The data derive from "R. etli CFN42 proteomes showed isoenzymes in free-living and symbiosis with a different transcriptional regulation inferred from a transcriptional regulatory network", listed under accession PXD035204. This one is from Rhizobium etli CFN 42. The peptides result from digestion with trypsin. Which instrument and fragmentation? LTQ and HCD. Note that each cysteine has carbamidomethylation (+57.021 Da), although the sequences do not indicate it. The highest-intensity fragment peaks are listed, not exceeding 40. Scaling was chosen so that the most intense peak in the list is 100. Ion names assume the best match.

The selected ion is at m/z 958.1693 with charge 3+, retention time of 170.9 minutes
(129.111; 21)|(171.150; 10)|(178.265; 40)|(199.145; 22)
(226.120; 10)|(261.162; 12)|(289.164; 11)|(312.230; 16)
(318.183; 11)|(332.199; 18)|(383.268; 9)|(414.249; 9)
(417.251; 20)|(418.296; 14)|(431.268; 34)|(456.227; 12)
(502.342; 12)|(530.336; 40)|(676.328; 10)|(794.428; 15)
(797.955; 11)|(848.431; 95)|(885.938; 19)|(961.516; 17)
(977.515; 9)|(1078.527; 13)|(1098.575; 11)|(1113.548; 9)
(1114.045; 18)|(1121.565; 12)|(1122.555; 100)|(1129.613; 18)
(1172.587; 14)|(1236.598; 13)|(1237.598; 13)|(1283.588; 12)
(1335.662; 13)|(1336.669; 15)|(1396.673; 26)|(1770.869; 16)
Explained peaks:
a2+: 171.150
b2+: 199.145
int PGA: 226.120
int LF: 261.162
y2+: 289.164
b3+: 312.230
int FAV: 318.183
int LFA: 332.199
int VLFA: 431.268
a5+: 502.342
b5+: 530.336
y7+: 848.431
y15++: 885.938
y8+: 961.516
y9+: 1098.575
y20-H2O++: 1113.548
y20-NH3++: 1114.045
y20++: 1122.555
y15+: 1770.869
Suggested sequence: VVLFAVPGAFTPTCSLNHLPGYLENR [90%]
Mass error: +4.1 ppm
Matched intensity: 60%
From protein: Glutathione-dependent peroxiredoxin (RHE_CH00968, Q2KBK7)
Location: 36-61
Organism: Rhizobium etli
Measured neutral mass: 2871.486 Da